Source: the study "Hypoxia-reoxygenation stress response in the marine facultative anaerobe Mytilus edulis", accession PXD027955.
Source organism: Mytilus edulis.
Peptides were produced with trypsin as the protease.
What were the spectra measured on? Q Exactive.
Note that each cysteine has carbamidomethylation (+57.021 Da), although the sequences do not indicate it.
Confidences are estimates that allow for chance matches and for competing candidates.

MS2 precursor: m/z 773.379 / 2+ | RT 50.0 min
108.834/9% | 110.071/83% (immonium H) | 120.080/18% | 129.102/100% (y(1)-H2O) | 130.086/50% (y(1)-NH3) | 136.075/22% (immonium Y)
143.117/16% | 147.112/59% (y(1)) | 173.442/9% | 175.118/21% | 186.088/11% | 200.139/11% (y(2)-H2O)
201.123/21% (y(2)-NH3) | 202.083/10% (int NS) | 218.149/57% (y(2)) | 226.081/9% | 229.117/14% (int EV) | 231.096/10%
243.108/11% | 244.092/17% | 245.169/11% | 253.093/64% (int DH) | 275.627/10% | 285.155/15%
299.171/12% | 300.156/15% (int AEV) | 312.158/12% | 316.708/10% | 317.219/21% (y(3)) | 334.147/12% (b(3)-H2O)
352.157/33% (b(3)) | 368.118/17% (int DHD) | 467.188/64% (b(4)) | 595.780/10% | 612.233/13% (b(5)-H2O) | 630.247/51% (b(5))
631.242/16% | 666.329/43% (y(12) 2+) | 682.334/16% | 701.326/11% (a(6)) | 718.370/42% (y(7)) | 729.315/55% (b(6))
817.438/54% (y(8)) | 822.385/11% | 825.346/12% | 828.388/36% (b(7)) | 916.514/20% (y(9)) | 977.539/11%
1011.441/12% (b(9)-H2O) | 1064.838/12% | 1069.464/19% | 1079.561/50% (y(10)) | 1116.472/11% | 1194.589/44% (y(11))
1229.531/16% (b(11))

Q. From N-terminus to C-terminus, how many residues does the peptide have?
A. 14 residues.

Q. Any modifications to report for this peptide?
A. No.

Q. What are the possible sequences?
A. VDHDYVVNSAEVAK (confidence 99%)

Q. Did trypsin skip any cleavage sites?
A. No, none.

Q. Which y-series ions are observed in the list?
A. y1, y2, y3, y7, y8, y9, y10, y11 and y12.

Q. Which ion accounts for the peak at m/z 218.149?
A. The peak at m/z 218.149 is the ion y(2), which here means the last 2 residues (AK), charge 1+.